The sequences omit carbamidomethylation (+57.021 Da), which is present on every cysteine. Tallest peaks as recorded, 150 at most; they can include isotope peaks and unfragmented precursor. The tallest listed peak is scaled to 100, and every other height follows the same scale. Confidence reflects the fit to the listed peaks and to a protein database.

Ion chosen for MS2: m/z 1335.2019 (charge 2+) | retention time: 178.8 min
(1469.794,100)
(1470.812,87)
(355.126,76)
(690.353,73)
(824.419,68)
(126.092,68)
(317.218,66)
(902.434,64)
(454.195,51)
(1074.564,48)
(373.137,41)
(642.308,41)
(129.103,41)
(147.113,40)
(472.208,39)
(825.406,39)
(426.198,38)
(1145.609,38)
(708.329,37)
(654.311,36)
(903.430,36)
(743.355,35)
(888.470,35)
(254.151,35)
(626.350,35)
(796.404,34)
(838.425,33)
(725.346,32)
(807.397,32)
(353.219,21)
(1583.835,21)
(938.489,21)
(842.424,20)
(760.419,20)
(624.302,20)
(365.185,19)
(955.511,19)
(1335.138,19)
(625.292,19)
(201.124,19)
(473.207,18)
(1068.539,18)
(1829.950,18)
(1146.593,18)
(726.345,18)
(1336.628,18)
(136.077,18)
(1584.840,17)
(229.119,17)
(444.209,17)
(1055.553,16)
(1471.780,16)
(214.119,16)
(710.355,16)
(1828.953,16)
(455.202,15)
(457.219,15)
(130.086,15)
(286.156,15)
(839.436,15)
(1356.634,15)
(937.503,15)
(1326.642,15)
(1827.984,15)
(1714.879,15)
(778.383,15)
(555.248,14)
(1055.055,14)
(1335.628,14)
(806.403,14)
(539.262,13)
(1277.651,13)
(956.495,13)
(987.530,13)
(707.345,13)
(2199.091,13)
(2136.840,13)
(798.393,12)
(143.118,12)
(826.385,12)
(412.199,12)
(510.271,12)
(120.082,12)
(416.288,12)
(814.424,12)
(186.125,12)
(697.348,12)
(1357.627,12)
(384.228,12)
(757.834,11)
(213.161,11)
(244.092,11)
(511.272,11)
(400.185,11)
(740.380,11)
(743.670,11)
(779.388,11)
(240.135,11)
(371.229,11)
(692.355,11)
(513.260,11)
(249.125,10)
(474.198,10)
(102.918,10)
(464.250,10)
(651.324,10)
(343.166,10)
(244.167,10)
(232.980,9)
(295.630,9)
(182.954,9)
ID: EENVK(+42.01)TVLMNPNIASVQTNEVGLK
Confidence: 0.99
Mods: acetylation on K5
Chemical formula: C114H193N31O40S
Mass error: +5.6 ppm
Share of listed intensity explained: 53%
Species: Homo sapiens
Assigned peaks: 126.092 imm K(ac)-NH3 | 129.103 y1-H2O+ | 130.086 y1-NH3+ | 143.118 imm K(ac) | 147.113 y1+ | 186.125 int. NV-CO | 201.124 int. TV | 213.161 int. VL | 214.119 int. NV | 229.119 int. EV | 244.092 int. EN | 317.218 y3+ | 353.219 int. VK(+42.01)T-H2O | 355.126 b3-H2O+ | 371.229 int. VK(+42.01)T | 373.137 b3+ | 400.185 int. NEVG | 416.288 y4+ | 444.209 a4+ | 454.195 b4-H2O+ | 455.202 b4-H2O+ isotope | 472.208 b4+ | 624.302 b5-H2O+ | 625.292 b5-NH3+ | 642.308 b5+ | 697.348 b12-H2O++ | 725.346 b6-H2O+ | 726.345 b6-H2O+ isotope | 743.355 b6+ | 760.419 y7+ | 798.393 b14++ | 814.424 a7+ | 824.419 b7-H2O+ | 825.406 b7-NH3+ | 842.424 b7+ | 888.470 y8+ | 937.503 b8-H2O+ | 938.489 b8-NH3+ | 955.511 b8+ | 987.530 y9+ | 1068.539 b9-H2O+ | 1074.564 y10+ | 1145.609 y11+ | 1469.794 y14+ | 1583.835 y15+ | 1584.840 y15+ isotope | 1714.879 y16+ | 1827.984 y17+

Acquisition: The material is from Homo sapiens. Recorded for this sample: method: Q Exactive, LC-MS/MS. For digestion, trypsin was used. Fragmentation mode: HCD.